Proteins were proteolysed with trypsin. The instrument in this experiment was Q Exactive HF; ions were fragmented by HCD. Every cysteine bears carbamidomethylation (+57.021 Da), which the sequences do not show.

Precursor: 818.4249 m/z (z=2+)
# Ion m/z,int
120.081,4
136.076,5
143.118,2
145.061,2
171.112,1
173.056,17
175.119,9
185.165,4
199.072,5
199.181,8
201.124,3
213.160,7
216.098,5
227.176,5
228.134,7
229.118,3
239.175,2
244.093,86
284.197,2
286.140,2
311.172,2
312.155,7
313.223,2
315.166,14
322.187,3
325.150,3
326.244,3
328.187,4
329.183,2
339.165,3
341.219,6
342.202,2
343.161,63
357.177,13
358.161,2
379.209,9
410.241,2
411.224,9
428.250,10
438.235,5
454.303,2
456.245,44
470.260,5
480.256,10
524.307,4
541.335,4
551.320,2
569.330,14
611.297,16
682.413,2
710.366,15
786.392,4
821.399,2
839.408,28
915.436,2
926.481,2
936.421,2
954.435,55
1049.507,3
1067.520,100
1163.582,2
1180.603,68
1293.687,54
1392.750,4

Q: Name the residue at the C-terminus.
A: Residue: arginine (R).

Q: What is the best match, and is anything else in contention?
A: {"DGAVLILDEVMTGFR": "high"}

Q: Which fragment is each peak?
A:
y9: 1067.52
b3: 244.09
y10: 1180.60
b4: 343.16
y8: 954.44
y11: 1293.69
b5: 456.25
y7: 839.41
b2: 173.06
y5: 611.30
y6: 710.37
b6: 569.33
a4: 315.17
y4: 480.26
a5: 428.25
y1: 175.12
y3: 379.21
LI-CO internal: 199.18
GAV internal: 228.13
VL internal: 213.16
GAVL internal: 341.22
b5-H2O: 438.24
LI internal: 227.18
a3: 216.10
y12: 1392.75
imm. F: 120.08
a6: 541.34
VL-CO internal: 185.17
LD-CO internal: 201.12
VLI internal: 326.24
LD internal: 229.12
y9-H2O: 1049.51
b4-H2O: 325.15
y2: 322.19
y7-H2O: 821.40
ILD internal: 342.20
b6-H2O: 551.32
AV-CO internal: 143.12
b9: 926.48
y8-H2O: 936.42
b7: 682.41
LDE internal: 358.16
a2: 145.06
AVL internal: 284.20
y10-NH3: 1163.58
AV internal: 171.11

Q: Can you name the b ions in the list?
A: b2, b3, b4, b5, b6, b7 and b9.

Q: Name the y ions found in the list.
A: y1, y2, y3, y4, y5, y6, y7, y8, y9, y10, y11 and y12.

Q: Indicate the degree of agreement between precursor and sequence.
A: Theory gives m/z 818.4242; the error is then +0.9 ppm.

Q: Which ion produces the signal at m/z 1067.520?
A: The ion y9 gives the peak at m/z 1067.520; it corresponds to the last 9 residues (LDEVMTGFR), charge 1+.